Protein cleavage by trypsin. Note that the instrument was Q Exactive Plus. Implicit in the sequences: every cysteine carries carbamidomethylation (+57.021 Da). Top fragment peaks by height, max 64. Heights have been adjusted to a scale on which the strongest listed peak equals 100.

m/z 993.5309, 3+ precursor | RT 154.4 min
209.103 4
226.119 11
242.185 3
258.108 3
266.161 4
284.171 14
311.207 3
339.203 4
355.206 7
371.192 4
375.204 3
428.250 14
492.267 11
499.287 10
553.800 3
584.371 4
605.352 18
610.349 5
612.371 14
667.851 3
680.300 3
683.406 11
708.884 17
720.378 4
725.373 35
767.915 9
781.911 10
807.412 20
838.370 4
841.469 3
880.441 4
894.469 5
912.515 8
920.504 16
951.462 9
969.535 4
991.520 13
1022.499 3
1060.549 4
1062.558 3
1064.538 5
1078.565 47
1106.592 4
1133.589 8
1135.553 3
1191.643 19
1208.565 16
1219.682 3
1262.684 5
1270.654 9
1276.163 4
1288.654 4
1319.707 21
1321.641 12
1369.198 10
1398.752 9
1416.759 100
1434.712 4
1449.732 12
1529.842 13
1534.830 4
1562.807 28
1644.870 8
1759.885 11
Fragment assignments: 284.171 is y2 +HK, 355.206 is y3 +A, 492.267 is y4 +H, 605.352 is y5 +L, 720.378 is y6 +D, 807.412 is y7 +S, 920.504 is y8 +L, 991.520 is y9 +A, 1078.565 is y10 +S, 1191.643 is y11 +L, 1262.684 is y12 +A, 1319.707 is y13 +G, 1416.759 is y14 +P, 708.884 is y14^2, 1529.842 is y15 +L, 1644.870 is y16 +D, 1759.885 is y17 +D, 880.441 is y17^2, 1276.163 is y26^2, 1369.198 is y28^2 +AD, 242.185 is b2 +KI, 428.250 is b4 +AD, 499.287 is b5 +A, 612.371 is b6 +L, 683.406 is b7 +A, 841.469 is b9 +SA, 912.515 is b10 +A, 969.535 is b11 +G, 1106.592 is b12 +H, 553.800 is b12^2, 1219.682 is b13 +L, 610.349 is b13^2, 667.851 is b14^2 +D, 1449.732 is b15 +D, 725.373 is b15^2, 1562.807 is b16 +L, 781.911 is b16^2, 894.469 is b19^2 +PGA, 266.161 is y2-H2O, 1060.549 is y10-H2O, 1398.752 is y14-H2O, 1534.830 is a16, 209.103 is internal HA, 226.119 is internal PGA, 258.108 is internal ADA, 339.203 is internal LPGA, 371.192 is internal IADA
Suggested sequence: KIADALASAAGHLDDLPGALSALSDLHAHK
Chance of being right: 99%
Mods: none
Chemical formula: C130H212N38O42
Monoisotopic mass: 2977.5621 Da
Precursor error: +2.9 ppm
Bond coverage: 25 of 29
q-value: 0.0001